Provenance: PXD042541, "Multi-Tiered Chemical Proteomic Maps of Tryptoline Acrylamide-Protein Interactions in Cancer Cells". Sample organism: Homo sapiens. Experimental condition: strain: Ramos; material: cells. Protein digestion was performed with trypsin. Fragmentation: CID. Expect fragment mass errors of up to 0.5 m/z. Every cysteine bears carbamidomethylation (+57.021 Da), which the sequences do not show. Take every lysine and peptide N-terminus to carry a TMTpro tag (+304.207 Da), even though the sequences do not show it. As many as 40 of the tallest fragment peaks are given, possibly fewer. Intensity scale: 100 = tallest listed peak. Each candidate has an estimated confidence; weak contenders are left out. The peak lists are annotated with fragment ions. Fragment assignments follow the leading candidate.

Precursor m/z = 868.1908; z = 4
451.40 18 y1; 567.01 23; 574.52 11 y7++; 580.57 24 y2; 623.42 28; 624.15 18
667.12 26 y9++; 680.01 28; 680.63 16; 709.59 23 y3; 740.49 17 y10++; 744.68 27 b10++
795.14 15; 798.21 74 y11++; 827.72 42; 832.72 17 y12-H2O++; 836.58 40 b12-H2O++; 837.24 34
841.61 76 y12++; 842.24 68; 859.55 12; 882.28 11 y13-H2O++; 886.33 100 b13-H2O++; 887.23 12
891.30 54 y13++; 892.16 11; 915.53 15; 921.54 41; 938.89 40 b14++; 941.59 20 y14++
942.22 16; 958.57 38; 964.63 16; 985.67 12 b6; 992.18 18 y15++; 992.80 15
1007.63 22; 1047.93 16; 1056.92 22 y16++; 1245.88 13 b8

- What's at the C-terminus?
  Lysine (K)

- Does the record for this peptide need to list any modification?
  No, nothing to report.

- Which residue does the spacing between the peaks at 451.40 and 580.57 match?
  The observed gap, 129.17, agrees with the residue mass of glutamate (E), 129.04.

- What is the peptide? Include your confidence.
  EFSMADFLLETTVSDFGQSHLTEEK 99%

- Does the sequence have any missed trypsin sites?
  There are none.

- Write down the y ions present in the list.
  y1, y2, y3, y7, y9, y10, y11, y12, y13, y14, y15 and y16.